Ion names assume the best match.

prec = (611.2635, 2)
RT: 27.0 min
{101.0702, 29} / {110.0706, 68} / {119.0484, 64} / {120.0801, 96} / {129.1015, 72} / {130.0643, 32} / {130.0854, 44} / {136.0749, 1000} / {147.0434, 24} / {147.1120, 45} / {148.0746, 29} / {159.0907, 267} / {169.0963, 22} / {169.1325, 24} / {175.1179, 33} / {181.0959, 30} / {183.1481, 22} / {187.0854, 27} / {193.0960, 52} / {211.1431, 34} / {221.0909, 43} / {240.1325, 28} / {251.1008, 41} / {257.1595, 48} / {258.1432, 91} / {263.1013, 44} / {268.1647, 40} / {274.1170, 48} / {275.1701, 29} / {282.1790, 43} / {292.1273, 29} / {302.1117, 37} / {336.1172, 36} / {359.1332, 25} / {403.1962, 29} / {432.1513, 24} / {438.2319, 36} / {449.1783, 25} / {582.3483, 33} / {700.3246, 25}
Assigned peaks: immonium Y = 136.0749, immonium W = 159.0907, immonium F = 120.0801, y2-NH3+ = 258.1432, y1-H2O+ = 129.1015, a2+ = 193.0960, y2-H2O+ = 257.1595, int(DW-CO) = 274.1170, y1+ = 147.1120, int(FD) = 263.1013, y1-NH3+ = 130.0854, b2+ = 221.0909, int(DW) = 302.1117, b3+ = 336.1172, y3+ = 438.2319, immonium Q = 101.0702, y2+ = 275.1701, int(YQ) = 292.1273, y5+ = 700.3246, int(GDW) = 359.1332, int(DWF) = 449.1783
Candidates:
  YGDWFDYQK: 0.99
Modifications: none; Error: -1.1 ppm; Measured neutral mass: 1220.512 Da; Order taken from the database: Y1-G2, F5-D6

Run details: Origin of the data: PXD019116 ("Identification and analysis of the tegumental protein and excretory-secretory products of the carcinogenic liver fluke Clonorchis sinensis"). Species in the dataset: Rattus norvegicus and Clonorchis sinensis. The sample: time: adult stage. Protease: trypsin. Instrument | LTQ Orbitrap Elite.